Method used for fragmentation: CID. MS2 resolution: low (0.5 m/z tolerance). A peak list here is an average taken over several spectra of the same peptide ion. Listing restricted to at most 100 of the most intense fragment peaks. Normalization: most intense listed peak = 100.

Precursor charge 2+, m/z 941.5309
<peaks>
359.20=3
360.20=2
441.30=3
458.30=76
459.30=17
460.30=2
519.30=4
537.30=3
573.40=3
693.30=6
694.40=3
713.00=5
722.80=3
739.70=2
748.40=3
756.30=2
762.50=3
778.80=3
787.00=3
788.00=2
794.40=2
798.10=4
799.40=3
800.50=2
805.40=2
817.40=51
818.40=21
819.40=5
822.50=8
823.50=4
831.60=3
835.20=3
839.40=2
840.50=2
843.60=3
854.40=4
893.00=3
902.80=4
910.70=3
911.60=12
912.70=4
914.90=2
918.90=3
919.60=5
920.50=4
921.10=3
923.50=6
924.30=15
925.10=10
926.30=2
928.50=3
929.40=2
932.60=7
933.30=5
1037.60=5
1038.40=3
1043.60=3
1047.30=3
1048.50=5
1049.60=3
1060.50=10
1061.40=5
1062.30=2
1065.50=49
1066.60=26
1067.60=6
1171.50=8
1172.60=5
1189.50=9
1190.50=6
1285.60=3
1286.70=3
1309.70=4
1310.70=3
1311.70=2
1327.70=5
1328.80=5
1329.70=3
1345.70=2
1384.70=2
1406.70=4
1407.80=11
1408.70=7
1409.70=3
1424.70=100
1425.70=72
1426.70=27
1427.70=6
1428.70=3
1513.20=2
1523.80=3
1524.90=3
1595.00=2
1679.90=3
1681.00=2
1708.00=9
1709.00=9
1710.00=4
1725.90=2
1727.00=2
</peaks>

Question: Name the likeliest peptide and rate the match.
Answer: PVIKVRENEPFDVALR (prob. 0.99)

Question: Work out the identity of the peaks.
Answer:
359.20  y3
458.30  y4
817.40  y7
1060.50  y9
1189.50  y10
1345.70  y11
722.80  y12++
893.00  y15++
537.30  b5
822.50  b7
1065.50  b9
1309.70  b11
1424.70  b12
1523.80  b13
1708.00  b15
441.30  y4-NH3
799.40  y7-H2O
928.50  y8-H2O
1171.50  y10-H2O
1327.70  y11-H2O
519.30  b5-H2O
805.40  b7-NH3
1048.50  b9-NH3
1406.70  b12-H2O
1407.80  b12-NH3
794.40  a7
1037.60  a9
1679.90  a15
459.30  y4 isotope
818.40  y7 isotope
823.50  b7 isotope
1049.60  b9-NH3 isotope
1061.40  y9 isotope
1066.60  b9 isotope
1190.50  y10 isotope
1310.70  b11 isotope
1408.70  b12-NH3 isotope
1425.70  b12 isotope
1524.90  b13 isotope
1709.00  b15 isotope

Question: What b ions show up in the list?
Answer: b5, b7, b9, b11, b12, b13 and b15.

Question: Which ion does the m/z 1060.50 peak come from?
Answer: It is y9 at m/z 1060.50: the last 9 residues (NEPFDVALR), charge 1+.

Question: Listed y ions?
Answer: y3, y4, y7, y9, y10, y11, y12 and y15.